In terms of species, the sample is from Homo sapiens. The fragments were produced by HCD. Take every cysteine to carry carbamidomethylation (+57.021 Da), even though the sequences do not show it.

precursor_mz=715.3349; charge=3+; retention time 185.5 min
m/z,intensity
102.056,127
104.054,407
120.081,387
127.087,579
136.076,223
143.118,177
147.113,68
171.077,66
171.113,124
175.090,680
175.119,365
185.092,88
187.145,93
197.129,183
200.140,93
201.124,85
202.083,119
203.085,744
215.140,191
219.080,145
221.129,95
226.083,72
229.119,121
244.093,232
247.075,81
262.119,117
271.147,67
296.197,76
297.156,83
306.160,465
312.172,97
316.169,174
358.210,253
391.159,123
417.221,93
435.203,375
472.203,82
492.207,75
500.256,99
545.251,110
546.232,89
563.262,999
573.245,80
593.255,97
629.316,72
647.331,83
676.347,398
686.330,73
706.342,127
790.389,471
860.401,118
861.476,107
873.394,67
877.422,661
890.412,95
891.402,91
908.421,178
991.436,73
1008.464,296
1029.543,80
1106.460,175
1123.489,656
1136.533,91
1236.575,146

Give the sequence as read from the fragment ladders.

The precursor, m/z 715.3349 with charge state 3+, has neutral mass 2142.983 Da.

y ladder, starting at 19.018 for water plus a proton, read from the C-terminus:
y1 175.119: +156.101 = R
y2 306.160: +131.041 = M
y3 435.203: +129.043 = E
y4 563.262: +128.059 = Q
y5 676.347: +113.085 = L/I
y6 790.389: +114.042 = N
y7 877.422: +87.033 = S
y8 1008.464: +131.042 = M
y9 1123.489: +115.025 = D
y10 1236.575: +113.086 = L/I
Last y -> MH+ (whole peptide): 907.42 = a gap, not read here

Stepping through the b ions from the N-terminus, beginning from a proton (1.007):
b2 203.085: +202.078 = possibly A + M, or D + S, or T + T
b3 316.169: +113.084 = L/I
b4 417.221: +101.052 = T
b? 908.421: +491.200 = a gap, not read here
b? 1136.533: +228.112 = possibly D + L/I, or E + V, or M + P

So far the sequence reads {202.078}LT{491.200}LDMSNLQEMR, with masses in place of the unread parts. L is written for L/I.

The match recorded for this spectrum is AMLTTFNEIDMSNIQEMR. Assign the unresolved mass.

The gap of 202.078 is AM, calculated 202.078.
The gap of 491.200 is TFNE, calculated 491.202.
Its calculated mass is 2142.975 Da, and the precursor gives 2142.983.

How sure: firm, 99%
Peaks accounted for:
563.262 → y4
203.085 → b2
175.090 → a2
877.422 → y7
1123.489 → y9
790.389 → y6
306.160 → y2
104.054 → immonium M
676.347 → y5
120.081 → immonium F
435.203 → y3
175.119 → y1
1008.464 → y8
244.093 → internal NE
215.140 → internal LT
197.129 → internal LT-H2O
908.421 → b8
1106.460 → y9-NH3
316.169 → b3
1236.575 → y10
219.080 → internal MS
102.056 → immonium E
229.119 → internal ID
202.083 → internal SN
860.401 → y7-NH3
262.119 → internal FN
545.251 → y4-H2O
500.256 → b5-H2O
890.412 → b8-H2O
417.221 → b4
187.145 → internal LT-CO
1136.533 → b10
891.402 → b8-NH3
546.232 → y4-NH3
201.124 → internal ID-CO
472.203 → internal NEID
247.075 → internal DM
492.207 → internal TFNE
991.436 → y8-NH3
226.083 → internal NE-H2O